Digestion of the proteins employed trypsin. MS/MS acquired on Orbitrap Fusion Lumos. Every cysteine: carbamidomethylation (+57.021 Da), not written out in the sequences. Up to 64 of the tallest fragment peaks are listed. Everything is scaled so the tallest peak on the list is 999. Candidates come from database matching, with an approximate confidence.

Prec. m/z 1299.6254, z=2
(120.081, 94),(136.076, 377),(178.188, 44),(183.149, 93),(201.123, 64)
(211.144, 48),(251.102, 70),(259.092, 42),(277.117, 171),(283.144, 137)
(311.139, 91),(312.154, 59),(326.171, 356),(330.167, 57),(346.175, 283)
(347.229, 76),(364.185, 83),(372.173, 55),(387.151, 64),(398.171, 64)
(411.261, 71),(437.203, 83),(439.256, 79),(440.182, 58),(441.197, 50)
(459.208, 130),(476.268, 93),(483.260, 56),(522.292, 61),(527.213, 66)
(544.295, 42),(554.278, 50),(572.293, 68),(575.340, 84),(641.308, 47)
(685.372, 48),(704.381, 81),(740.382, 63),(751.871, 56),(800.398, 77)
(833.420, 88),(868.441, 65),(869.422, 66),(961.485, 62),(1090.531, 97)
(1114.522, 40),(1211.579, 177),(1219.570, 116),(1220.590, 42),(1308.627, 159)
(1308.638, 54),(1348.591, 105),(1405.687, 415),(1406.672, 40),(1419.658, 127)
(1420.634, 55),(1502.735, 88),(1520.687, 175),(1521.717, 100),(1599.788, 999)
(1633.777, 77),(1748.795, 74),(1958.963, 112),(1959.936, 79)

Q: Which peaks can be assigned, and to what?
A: {"347.229": "y_3", "476.268": "y_4", "575.340": "y_5", "704.381": "y_6", "833.420": "y_7", "961.485": "y_8", "1090.531": "y_9", "1219.570": "y_10", "1348.591": "y_11", "1419.658": "y_12", "1520.687": "y_13", "1633.777": "y_14", "1748.795": "y_15", "1958.963": "y_17", "201.123": "b_2", "364.185": "b_3", "346.175": "b_3-H2O", "312.154": "internal-DIT-H2O", "326.171": "internal-PID", "330.167": "internal-DIT", "387.151": "internal-EEQ", "398.171": "internal-SYF", "439.256": "internal-PIDI", "440.182": "internal-YFE", "527.213": "internal-SYFE", "120.081": "immonium F", "136.076": "immonium Y"}

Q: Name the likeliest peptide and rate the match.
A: LSYFEPIDITAEEEQEEVESLK [99%]